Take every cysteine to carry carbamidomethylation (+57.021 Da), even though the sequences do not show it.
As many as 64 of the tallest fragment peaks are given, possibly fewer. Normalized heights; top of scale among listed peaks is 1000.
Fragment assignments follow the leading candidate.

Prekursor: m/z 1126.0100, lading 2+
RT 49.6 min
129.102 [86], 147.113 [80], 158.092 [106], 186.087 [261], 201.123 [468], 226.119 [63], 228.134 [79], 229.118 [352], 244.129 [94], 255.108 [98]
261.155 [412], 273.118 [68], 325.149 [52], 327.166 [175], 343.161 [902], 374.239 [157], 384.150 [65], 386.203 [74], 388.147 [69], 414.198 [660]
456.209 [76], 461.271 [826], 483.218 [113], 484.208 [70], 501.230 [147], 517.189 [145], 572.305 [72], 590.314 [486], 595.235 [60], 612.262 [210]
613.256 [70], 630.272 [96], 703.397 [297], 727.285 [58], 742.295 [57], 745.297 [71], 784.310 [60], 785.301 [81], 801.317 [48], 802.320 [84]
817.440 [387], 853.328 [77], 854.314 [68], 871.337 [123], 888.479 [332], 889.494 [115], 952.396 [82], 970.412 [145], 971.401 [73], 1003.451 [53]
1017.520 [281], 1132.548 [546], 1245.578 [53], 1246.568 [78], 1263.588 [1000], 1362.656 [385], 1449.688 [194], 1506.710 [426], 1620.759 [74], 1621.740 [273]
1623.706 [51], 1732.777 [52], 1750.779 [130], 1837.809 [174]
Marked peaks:
y11	1263.588
b3	343.161
y4	461.271
b4	414.198
y10	1132.548
y5	590.314
a2	201.123
y14	1506.710
y2	261.155
y7	817.440
y12	1362.656
b2	229.118
y8	888.479
y6	703.397
y9	1017.520
y15	1621.740
internal NA	186.087
b6-H2O	612.262
y13	1449.688
y17	1837.809
y3	374.239
b5	501.230
b10-H2O	970.412
y16	1750.779
b9-H2O	871.337
b5-H2O	483.218
internal NA-CO	158.092
internal NAS-H2O	255.108
b6	630.272
y2-NH3	244.129
y1-H2O	129.102
b8	802.320
b8-NH3	785.301
y1	147.113
internal IN	228.134
y11-NH3	1246.568
a4	386.203
b10-NH3	971.401
y5-H2O	572.305
b7	745.297
b5-NH3	484.208
internal NAS	273.118
b8-H2O	784.310
b7-H2O	727.285
y11-H2O	1245.578
y16-H2O	1732.777
b3-H2O	325.149
Potential peptides:
  DINASEN[Deamidated]GSVMDEANLESLNK (confident)
PTMs: deamidation on N7
Monoisotopic mass: 2249.9958 Da
Precursor error: +4.3 ppm
Cleavages seen: 19 of 20
Protein match: Solute carrier organic anion transporter family member 1B1 (SLCO1B1, Q9Y6L6)
Protein positions: 655-675
Organism: Homo sapiens
Precursor neutral mass: 2250.005 Da
Order taken from the database: D1-I2

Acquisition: Species sampled: Homo sapiens. Protein cleavage by trypsin. Precursors were fragmented using HCD.